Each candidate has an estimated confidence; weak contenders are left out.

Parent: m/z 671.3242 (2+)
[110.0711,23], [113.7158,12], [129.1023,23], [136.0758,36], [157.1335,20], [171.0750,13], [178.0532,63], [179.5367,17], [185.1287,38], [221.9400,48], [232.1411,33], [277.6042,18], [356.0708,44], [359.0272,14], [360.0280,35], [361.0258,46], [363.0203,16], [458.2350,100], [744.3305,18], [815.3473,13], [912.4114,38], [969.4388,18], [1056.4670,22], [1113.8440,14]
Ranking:
  IATSGPAGNDPEGR (0.99)
Formula: C54H88N18O22; Backbone bonds with an ion: 7 of 13; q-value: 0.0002; Measured neutral mass: 1340.634 Da; Order taken from the database: I1-A2, P6-A7, G8-D10, P11-E12, G13-R14
Identified fragments:
ion	m/z
a2	157.1335
b2	185.1287
y2	232.1411
y4	458.2350
y7	744.3305
y9	912.4114
y10	969.4388
y11	1056.4670

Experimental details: Cleaved with trypsin. MS used: Orbitrap Fusion. Processing: isotope clusters collapsed and converted to charge 1; other peaks left as measured.